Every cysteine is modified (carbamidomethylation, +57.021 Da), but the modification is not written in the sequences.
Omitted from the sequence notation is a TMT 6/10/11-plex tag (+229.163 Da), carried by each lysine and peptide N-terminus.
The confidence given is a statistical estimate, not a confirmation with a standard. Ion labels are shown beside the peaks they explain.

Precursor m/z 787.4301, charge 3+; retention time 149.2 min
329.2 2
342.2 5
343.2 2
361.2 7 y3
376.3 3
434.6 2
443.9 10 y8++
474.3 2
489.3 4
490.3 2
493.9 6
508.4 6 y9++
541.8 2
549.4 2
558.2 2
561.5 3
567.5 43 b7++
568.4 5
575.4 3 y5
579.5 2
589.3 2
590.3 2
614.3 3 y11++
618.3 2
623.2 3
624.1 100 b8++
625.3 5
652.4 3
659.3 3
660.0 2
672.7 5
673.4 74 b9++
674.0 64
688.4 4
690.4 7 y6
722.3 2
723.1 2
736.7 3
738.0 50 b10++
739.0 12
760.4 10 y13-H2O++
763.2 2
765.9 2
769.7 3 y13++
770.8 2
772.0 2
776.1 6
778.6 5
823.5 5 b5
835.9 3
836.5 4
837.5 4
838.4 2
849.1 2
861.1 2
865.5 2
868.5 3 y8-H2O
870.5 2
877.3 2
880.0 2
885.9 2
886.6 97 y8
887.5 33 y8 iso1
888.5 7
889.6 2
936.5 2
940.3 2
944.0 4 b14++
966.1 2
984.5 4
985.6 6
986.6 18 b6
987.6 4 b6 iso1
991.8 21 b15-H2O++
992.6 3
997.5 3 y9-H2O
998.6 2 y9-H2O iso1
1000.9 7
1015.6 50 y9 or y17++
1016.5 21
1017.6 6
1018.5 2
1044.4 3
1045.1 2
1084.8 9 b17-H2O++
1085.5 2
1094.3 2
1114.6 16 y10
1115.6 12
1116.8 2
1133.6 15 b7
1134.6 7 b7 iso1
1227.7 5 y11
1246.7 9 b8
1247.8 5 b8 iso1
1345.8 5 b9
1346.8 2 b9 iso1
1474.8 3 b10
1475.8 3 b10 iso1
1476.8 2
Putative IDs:
1. TFTPFYFLVEPVDTLSVR - 99%
Calculated mass: 2359.2667 Da | Precursor mass error: +0.8 ppm | Share of listed intensity explained: 68% | Cleavages seen: 10 of 17 | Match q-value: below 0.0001 | Source protein: Neogenin (NEO1, Q92859)

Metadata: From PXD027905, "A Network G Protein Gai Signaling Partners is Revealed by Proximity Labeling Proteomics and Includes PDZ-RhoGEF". The origin of the sample is Homo sapiens. Proteins were subjected to digestion with trypsin. Fragmentation: CID; instrument: Orbitrap Fusion. The fragment scans are low resolution (about ±0.5 m/z).